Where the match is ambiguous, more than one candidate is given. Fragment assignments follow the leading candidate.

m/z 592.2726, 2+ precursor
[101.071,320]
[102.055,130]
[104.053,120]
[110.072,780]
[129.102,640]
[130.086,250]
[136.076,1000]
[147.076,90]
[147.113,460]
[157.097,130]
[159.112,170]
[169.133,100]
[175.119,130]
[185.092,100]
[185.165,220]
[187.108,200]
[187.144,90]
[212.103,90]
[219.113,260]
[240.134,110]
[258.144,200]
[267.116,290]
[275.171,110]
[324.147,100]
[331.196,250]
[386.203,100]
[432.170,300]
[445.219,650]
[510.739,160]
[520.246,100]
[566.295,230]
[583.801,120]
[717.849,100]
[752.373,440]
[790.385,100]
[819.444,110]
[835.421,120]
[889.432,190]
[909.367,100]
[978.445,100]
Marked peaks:
* 147.113 = y1
* 275.171 = y2
* 566.295 = y4
* 752.373 = y5
* 889.432 = y6
* 445.219 = y6²⁺
* 510.739 = y7²⁺
* 432.170 = b3
* 909.367 = b6
* 129.102 = y1-H2O
* 130.086 = y1-NH3
* 258.144 = y2-NH3
* 386.203 = y3-NH3
* 267.116 = a2
* 324.147 = int. HW
* 101.071 = Imm-Q
* 104.053 = Imm-M
* 110.072 = Imm-H
* 136.076 = Imm-Y
Candidates, best first:
- YMHWYQQK: 99%
Modified residues: none | Mass error: +2.2 ppm | Intensity explained: 70% | Termini: one end was not made by the enzyme | Order not fixed by the main ion series: Y5-Q6

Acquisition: Derived from Mus musculus. The protease used was trypsin. Acquisition was done on Q Exactive.